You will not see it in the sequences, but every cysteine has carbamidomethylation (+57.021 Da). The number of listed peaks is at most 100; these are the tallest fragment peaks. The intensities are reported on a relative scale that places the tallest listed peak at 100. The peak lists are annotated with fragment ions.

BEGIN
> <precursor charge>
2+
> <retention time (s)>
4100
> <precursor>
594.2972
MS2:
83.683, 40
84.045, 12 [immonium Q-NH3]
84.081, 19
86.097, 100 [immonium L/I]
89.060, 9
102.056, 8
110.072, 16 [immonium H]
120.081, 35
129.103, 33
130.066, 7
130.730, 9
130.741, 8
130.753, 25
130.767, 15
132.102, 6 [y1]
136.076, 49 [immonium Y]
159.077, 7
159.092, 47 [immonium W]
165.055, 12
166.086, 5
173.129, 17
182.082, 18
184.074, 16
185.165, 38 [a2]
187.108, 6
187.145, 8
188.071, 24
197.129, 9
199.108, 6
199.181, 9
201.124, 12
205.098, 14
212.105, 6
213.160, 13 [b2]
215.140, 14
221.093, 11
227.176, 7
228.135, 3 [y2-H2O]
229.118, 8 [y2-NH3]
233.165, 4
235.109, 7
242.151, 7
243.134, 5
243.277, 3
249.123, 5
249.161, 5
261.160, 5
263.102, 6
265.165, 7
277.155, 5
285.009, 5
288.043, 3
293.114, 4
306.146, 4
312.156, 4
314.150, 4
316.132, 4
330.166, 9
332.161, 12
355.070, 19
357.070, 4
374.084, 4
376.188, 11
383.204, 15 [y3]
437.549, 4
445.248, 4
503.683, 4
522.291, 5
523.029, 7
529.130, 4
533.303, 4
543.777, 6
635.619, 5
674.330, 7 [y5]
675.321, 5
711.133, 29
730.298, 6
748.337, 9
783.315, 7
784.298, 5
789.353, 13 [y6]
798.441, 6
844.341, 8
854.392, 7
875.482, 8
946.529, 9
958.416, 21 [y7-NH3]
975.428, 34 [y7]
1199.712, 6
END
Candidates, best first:
1) VLWDQYHNL, probability 0.99
Formula: C56H78N14O15 | Precursor mass error: +2.3 ppm | Bonds covered: 5 of 8 | Taxon: Homo sapiens | Precursor neutral mass: 1186.580 Da | Residues whose order the peaks leave open: V1-L2, Q5-Y6, H7-N8

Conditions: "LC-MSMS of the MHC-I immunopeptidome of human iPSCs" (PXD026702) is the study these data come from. Biological source: Homo sapiens. Data were acquired on peptides that had not been treated with a protease. Mass spectrometer used: Q Exactive HF.